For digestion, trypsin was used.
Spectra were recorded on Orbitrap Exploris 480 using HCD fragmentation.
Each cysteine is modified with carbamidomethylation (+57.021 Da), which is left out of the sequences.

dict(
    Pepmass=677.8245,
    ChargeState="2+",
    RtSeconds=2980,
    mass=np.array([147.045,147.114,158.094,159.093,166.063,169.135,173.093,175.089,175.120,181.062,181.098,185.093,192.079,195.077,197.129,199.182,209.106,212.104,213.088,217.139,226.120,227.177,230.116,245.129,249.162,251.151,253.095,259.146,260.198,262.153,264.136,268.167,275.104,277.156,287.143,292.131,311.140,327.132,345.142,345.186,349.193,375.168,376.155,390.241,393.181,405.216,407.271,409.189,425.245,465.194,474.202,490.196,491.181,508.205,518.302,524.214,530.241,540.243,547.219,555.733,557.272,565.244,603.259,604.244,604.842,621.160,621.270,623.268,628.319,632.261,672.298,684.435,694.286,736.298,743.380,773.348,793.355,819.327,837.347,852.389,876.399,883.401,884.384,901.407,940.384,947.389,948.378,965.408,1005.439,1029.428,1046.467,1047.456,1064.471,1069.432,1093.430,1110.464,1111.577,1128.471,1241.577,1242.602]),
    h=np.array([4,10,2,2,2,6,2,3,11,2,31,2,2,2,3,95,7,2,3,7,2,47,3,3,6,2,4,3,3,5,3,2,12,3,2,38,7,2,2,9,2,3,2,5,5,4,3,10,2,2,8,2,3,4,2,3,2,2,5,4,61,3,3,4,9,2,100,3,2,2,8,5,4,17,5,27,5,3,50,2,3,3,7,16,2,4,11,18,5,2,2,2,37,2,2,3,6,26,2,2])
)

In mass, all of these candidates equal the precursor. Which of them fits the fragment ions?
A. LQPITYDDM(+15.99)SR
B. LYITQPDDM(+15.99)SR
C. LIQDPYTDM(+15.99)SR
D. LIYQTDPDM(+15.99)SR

Choice D, LIYQTDPDM(+15.99)SR. How many b and y ions match? 5 for A, 9 for B, 7 for C and 13 for D.

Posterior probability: 0.99
Peak labels:
158.094	y1-NH3
175.120	y1
185.093	DP-CO internal
199.182	a2
212.104	QT-H2O internal
213.088	DP internal
227.177	b2
230.116	QT internal
245.129	y2-NH3
249.162	IY-CO internal
262.153	y2
264.136	YQ-CO internal
277.156	IY internal
292.131	YQ internal
311.140	y5 2+
327.132	QTD-H2O internal
345.142	QTD internal
375.168	YQT-H2O internal
390.241	b3
393.181	YQT internal
405.216	IYQ internal
409.189	y3
474.202	y8-H2O 2+
508.205	YQTD internal
518.302	b4
524.214	y4
555.733	y9-H2O 2+
557.272	y5-CH4SO
603.259	y5-H2O
604.244	y5-NH3
621.270	y5
672.298	y6-CH4SO
736.298	y6
773.348	y7-CH4SO
837.347	y7
901.407	y8-CH4SO
947.389	y8-H2O
948.378	y8-NH3
965.408	y8
1064.471	y9-CH4SO
1110.464	y9-H2O
1128.471	y9